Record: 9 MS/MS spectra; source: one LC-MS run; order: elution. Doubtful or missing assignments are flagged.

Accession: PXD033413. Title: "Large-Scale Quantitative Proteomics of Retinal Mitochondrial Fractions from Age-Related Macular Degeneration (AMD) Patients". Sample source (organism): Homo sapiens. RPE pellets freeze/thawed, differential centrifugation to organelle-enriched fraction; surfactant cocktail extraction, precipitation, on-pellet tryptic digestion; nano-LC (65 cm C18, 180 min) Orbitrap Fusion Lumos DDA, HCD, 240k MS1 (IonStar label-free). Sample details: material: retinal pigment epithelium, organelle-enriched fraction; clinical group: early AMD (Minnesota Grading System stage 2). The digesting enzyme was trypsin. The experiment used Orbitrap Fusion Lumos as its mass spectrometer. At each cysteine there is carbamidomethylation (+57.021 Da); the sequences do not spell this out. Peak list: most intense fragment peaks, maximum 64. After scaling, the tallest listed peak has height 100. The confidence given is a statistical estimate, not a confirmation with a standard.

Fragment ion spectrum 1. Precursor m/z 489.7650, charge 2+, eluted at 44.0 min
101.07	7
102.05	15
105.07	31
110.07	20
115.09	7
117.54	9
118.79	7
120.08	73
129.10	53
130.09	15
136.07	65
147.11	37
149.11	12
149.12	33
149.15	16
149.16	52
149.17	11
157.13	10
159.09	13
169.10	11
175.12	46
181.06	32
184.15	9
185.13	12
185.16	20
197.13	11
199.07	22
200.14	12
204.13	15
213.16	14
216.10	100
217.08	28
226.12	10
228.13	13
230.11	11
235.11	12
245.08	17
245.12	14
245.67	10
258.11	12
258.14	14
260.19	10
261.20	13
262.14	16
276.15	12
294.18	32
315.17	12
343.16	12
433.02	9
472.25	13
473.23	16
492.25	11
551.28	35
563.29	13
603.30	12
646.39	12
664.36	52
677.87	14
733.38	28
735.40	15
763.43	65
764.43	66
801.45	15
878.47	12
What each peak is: immonium Q (101.07), immonium F (120.08), y1-H2O (129.10), y1-NH3 (130.09), y1 (147.11), b2-NH3 (199.07), b2 (216.10), AAD internal (258.11), y2 (294.18), b3 (315.17), y5 (551.28), y6 (664.36), y7 (763.43)
Proposed peptide: SQVIAADFK, 0.99
Calculated mass: 977.5182 Da; Mass error: -2.8 ppm; Residues whose order the peaks leave open: S1-Q2, A5-D7

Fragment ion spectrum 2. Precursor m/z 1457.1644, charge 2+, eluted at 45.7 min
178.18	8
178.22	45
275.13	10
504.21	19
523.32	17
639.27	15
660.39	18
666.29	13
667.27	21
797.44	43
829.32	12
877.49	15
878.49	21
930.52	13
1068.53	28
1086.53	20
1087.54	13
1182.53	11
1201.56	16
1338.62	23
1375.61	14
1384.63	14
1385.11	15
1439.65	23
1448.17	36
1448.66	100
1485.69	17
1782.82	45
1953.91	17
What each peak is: HH internal (275.13), b5-NH3 (504.21), y4 (523.32), y5 (660.39), b6-H2O (666.29), b6-NH3 (667.27), y6 (797.44), y9-H2O (1068.53), y9 (1086.53), y10 (1201.56), y11 (1338.62), b24-NH3 2+ (1375.61), y24-NH3 2+ (1384.63), precursor-H2O 2+ (1448.17), precursor-NH3 2+ (1448.66), y12 (1485.69), y15 (1782.82), y17 (1953.91)
Proposed peptide: QATYGYYLGNPAEFHDSSDHHTFKK, 0.90
Calculated mass: 2912.3154 Da; Mass error: -0.4 ppm; Residues whose order the peaks leave open: Q1-L8, G9-N10, P11-E13, S17-D19, T22-K25

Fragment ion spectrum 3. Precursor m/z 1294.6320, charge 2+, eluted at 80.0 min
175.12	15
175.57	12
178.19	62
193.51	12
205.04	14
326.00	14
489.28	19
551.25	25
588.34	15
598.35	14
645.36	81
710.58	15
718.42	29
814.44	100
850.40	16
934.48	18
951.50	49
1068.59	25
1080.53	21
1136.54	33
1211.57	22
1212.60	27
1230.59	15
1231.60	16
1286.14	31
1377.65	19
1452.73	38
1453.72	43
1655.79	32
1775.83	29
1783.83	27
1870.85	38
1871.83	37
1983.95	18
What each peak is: y1 (175.12), y4 (489.28), y5 (588.34), b6 (718.42), y7 (814.44), b8 (934.48), y8 (951.50), y9 (1080.53), b10 (1136.54), y10 (1211.57), y22 2+ (1230.59), precursor-NH3 2+ (1286.14), y13 (1452.73), y13 iso1 (1453.72), y16 (1783.83), y17 (1870.85), y18 (1983.95)
Proposed peptide: KSFELLSESDGALMEHPEVSQVR, 0.99
Calculated mass: 2587.2588 Da; Mass error: -3.6 ppm; Residues whose order the peaks leave open: S2-L5, S9-D10, G11-L13, P17-E18, S20-V22

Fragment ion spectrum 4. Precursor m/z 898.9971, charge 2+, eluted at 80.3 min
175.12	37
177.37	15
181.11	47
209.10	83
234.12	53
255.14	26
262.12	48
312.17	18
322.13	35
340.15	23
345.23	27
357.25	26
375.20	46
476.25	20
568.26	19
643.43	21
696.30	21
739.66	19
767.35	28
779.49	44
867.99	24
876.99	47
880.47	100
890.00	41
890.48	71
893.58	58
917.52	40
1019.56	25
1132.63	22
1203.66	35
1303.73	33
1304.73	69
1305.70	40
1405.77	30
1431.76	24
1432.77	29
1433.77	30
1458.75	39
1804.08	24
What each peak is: y1 (175.12), a2 (234.12), y2-NH3 (255.14), b2 (262.12), y3-NH3 (312.17), b3 (375.20), b4 (476.25), y8 (880.47), precursor-H2O 2+ (890.00), precursor-NH3 2+ (890.48), b8 (917.52), y9-NH3 (1019.56), y10-NH3 (1132.63), y11-NH3 (1203.66), b12-H2O (1303.73), b12-NH3 (1304.73), y13-NH3 (1405.77)
Proposed peptide: NFLTTAIRPHGIFGPR, 0.90
Calculated mass: 1795.9846 Da; Mass error: -2.7 ppm; Residues whose order the peaks leave open: N1-F2, T5-R8, P9-P15

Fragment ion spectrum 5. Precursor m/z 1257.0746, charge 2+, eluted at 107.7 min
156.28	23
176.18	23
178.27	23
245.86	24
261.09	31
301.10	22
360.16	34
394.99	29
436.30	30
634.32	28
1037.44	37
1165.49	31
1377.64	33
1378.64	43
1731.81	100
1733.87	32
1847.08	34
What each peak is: ME internal (261.09), b3 (360.16), y6 (634.32), b9 (1037.44), y11 (1165.49), y13 (1377.64), y13 iso1 (1378.64), y17 (1731.81)
Proposed peptide: VMEMYQPSAVVLQCGADSLSGDR, 0.90
Calculated mass: 2512.1396 Da; Mass error: -2.0 ppm; Residues whose order the peaks leave open: V1-E3, M4-Q6, P7-A9, V11-L12, Q13-D17, S18-R23

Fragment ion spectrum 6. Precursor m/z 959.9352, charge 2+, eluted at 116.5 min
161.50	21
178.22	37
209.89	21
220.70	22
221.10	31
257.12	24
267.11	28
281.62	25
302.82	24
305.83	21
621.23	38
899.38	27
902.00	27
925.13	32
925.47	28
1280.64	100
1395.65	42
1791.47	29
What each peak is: b2 (267.11), b5-H2O (621.23), y10 (1280.64), y11 (1395.65)
Proposed peptide: EHQEDPEMLIDLMYR, 0.60

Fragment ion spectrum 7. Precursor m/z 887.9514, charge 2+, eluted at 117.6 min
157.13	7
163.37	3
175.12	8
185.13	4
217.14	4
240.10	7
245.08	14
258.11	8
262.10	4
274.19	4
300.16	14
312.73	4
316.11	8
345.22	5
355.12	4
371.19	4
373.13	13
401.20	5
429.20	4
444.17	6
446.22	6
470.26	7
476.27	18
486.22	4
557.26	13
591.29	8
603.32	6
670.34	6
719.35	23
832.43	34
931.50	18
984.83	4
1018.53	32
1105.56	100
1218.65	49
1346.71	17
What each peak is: a2 (157.13), y1 (175.12), b2 (185.13), EQ-H2O internal (240.10), DE internal (245.08), EQ internal (258.11), y2 (274.19), b3 (300.16), ADE internal (316.11), y3 (345.22), DEQ-H2O internal (355.12), EQL internal (371.19), DEQ internal (373.13), a4 (401.20), b4 (429.20), ADEQ internal (444.17), y4 (476.27), DEQL internal (486.22), b5 (557.26), y5 (591.29), b6 (670.34), y6 (719.35), y7 (832.43), y8 (931.50), y9 (1018.53), y10 (1105.56), y11 (1218.65), y12 (1346.71)
Proposed peptide: LADEQLSSVIQDMAVR, 0.99
Calculated mass: 1773.8931 Da; Mass error: -2.7 ppm; Residues whose order the peaks leave open: L1-A2

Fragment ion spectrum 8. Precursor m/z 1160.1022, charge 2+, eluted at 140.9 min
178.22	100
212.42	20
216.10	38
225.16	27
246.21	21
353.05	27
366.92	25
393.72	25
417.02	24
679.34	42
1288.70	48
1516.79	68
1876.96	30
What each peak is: b2 (216.10), y11 (1288.70), y13 (1516.79), y16 (1876.96)
Proposed peptide: SQVQFNVEVLCQELTANIVK, 0.60

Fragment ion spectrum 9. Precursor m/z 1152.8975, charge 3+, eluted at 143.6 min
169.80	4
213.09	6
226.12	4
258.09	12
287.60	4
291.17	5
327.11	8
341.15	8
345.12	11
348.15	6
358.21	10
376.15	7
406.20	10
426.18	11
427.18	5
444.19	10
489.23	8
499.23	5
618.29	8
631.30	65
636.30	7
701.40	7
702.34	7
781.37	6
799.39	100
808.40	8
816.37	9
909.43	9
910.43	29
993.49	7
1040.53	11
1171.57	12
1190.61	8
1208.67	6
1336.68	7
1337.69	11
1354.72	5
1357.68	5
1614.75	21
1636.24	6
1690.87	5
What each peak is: PD internal (213.09), QP internal (226.12), PC internal (258.09), y3 (291.17), PCS-H2O internal (327.11), PQD internal (341.15), PCS internal (345.12), PFL internal (358.21), PDY internal (376.15), y4 (406.20), PCSV internal (444.19), PDYL internal (489.23), b6-H2O (618.29), y6 (631.30), b6 (636.30), y7 (702.34), y8-H2O (781.37), y8 (799.39), y9-H2O (909.43), y9-NH3 (910.43), b9 (993.49), y10 (1040.53), y11 (1171.57), b11-NH3 (1190.61), b12-H2O (1336.68), b12-NH3 (1337.69), b12 (1354.72), y13 (1357.68), y15 (1614.75)
Proposed peptide: LGSNTYPFLLTFPDYLPCSVMLQPAPQDSGK, 0.90
Calculated mass: 3455.6782 Da; Mass error: -2.2 ppm; Residues whose order the peaks leave open: L1-Y6, P7-L9, L10-F12, P13-L16, P17-C18, S19-V20, L22-Q23, P26-Q27, S29-K31